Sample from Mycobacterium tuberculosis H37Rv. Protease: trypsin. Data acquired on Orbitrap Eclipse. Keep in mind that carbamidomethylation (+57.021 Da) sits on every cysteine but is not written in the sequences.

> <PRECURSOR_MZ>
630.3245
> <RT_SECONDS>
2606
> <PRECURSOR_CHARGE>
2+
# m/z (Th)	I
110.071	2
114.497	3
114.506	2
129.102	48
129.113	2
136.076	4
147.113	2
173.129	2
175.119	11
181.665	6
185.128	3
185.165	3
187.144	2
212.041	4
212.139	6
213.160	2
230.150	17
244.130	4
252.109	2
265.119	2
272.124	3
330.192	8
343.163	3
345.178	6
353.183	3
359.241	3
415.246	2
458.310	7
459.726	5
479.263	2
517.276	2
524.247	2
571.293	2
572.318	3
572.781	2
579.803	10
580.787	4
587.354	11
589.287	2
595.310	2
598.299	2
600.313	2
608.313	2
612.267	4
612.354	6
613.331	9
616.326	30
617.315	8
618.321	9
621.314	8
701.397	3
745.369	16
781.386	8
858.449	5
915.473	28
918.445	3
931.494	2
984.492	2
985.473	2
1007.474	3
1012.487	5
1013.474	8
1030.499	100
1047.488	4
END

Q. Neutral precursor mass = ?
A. 1258.634 Da, obtained as 2 × (m/z − 1.00728).

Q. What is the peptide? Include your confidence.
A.
* VLEHYGGDITR	secure, 99%

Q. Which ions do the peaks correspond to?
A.
- y1+, 175.119
- y6+, 618.321
- y7+, 781.386
- y8+, 918.445
- y8++, 459.726
- y9+, 1047.488
- y9++, 524.247
- y10++, 580.787
- b2+, 213.160
- b4+, 479.263
- y6-H2O+, 600.313
- a2+, 185.165
- precursor-H2O++, 621.314
- imm. H, 110.071
- imm. R, 129.113
- imm. Y, 136.076

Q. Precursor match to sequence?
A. The calculated m/z is 630.3226, so the error is +3.1 ppm.

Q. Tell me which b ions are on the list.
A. b2 and b4.

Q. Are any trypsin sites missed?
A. Missed cleavages: none.